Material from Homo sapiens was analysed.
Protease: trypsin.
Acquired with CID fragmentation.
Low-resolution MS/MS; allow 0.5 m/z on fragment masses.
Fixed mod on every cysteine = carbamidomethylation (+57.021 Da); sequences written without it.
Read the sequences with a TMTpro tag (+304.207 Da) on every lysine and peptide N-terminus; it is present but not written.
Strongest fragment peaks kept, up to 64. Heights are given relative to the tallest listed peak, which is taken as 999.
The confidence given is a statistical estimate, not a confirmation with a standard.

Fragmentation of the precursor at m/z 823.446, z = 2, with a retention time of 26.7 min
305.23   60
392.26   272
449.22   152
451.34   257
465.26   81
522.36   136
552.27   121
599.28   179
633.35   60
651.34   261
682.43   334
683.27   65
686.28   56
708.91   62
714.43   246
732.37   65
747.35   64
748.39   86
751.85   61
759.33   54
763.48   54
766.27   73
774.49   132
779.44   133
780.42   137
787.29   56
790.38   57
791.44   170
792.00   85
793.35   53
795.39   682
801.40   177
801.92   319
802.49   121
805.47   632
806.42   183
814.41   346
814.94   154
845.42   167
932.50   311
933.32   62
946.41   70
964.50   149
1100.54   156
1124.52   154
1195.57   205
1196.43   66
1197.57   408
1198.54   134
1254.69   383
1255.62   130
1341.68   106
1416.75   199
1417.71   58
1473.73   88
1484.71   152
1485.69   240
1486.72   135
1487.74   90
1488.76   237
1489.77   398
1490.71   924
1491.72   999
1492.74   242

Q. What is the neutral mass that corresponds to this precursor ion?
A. Neutral mass = 2 × (m/z − 1.00728) = 1644.877 Da.

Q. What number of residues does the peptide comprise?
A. It contains 10 residues.

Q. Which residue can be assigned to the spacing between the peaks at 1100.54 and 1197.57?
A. The separation is 97.03, consistent with proline (P) at residue mass 97.05.

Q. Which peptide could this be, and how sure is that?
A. SGPPASYCAK
Probability correct: 99%

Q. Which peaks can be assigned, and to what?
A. y8 (1197.57); y9 (1254.69); prec-H2O 2+ (814.41); y3 (682.43); y5 (932.50); b1 (392.26); y1 (451.34); b5 (714.43); b9 (1195.57); y8 2+ (599.28); b6 (801.40); y4 (845.42); y7 (1100.54); b8 (1124.52); b2 (449.22); b7 (964.50); y2 (522.36); y8 isotope (1198.54); y9 isotope (1255.62); b7-H2O (946.41); b9 isotope (1196.43); y3 isotope (683.27); y5 isotope (933.32)

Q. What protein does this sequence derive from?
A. Uncharacterized protein C8orf76 (C8orf76, Q96K31), residues 25 to 34.

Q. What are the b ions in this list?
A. b1, b2, b5, b6, b7, b8 and b9.